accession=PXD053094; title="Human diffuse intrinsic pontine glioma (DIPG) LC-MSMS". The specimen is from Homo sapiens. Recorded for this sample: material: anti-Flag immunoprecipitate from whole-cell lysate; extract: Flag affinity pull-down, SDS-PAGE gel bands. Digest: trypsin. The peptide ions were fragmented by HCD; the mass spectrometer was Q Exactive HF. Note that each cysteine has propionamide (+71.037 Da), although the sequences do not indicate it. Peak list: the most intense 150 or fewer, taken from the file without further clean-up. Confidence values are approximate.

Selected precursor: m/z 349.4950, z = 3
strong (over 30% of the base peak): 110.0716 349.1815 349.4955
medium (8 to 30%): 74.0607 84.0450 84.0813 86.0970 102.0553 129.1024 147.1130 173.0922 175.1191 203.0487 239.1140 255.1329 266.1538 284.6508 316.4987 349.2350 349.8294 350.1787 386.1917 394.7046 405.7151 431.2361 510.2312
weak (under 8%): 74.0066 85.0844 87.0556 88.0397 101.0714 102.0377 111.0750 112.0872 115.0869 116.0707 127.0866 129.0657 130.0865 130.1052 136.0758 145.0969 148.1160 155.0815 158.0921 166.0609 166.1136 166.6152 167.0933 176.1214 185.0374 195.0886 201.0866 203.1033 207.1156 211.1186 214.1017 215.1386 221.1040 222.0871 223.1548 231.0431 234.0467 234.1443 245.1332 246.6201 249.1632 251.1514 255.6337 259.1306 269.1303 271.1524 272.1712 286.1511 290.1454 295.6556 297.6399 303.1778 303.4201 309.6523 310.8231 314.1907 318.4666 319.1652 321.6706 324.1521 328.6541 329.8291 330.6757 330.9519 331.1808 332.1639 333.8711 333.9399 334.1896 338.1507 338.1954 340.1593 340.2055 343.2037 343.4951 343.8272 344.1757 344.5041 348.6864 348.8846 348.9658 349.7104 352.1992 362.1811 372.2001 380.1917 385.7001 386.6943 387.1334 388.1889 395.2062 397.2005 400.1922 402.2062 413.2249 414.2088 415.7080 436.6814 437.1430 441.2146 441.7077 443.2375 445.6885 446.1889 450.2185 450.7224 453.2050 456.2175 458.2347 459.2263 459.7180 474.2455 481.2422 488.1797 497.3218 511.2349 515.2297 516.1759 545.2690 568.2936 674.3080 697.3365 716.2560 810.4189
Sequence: NREHGYDR
Reliability: 90%
Molecular formula: C42H63N17O15 | Monoisotopic mass: 1045.4690 Da | Precursor error: -5.5 ppm | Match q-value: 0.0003 | Order not fixed by the main ion series: N1-R2
Labelled peaks: imm E-H2O 84.05, a1 87.06, imm D 88.04, imm E 102.06, imm H 110.07, imm H iso1 111.08, imm R-NH3 112.09, imm Y 136.08, y1-NH3 158.09, y1 175.12, y1 iso1 176.12, b4++ 269.13, b2 271.15, y2 290.15, b5++ 297.64, y5++ 324.15, precursor-H2O+++ 343.50, precursor-NH3+++ 343.83, precursor+++ 349.50, precursor+++ iso1 349.83, a3 372.20, b3 400.19, b7++ 436.68, y3 453.21, y4 510.23, y4 iso1 511.23